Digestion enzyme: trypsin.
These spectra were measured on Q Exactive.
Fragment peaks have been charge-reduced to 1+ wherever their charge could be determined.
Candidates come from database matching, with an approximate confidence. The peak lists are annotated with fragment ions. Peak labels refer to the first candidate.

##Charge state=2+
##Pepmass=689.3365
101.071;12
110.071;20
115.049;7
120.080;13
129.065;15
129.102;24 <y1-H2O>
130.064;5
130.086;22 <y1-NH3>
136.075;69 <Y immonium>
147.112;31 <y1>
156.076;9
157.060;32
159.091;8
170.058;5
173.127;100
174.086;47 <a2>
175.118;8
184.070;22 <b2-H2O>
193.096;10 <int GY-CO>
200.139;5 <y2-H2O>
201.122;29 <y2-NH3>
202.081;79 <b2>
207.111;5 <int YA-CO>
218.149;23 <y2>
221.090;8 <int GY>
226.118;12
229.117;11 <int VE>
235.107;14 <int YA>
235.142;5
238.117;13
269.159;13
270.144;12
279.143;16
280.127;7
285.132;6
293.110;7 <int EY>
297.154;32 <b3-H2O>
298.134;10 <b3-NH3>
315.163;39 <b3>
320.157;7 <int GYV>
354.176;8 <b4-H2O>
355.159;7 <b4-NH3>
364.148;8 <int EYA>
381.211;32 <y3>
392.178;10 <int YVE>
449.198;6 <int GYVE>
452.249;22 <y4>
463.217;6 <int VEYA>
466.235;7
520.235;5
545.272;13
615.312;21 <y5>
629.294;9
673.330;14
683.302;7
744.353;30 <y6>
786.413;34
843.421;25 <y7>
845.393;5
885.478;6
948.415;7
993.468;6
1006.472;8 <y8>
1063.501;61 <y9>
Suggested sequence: NSIGYVEYAYAK
How sure: very high, 99%
PTMs: none | Elemental formula: C64H92N14O20 | Calculated monoisotopic mass: 1376.6612 Da | Precursor error: -2.0 ppm | Intensity explained: 63% | Bond coverage: 10 of 11 | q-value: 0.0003 | Observed mass: 1376.658 Da | Order not fixed by the main ion series: N1-S2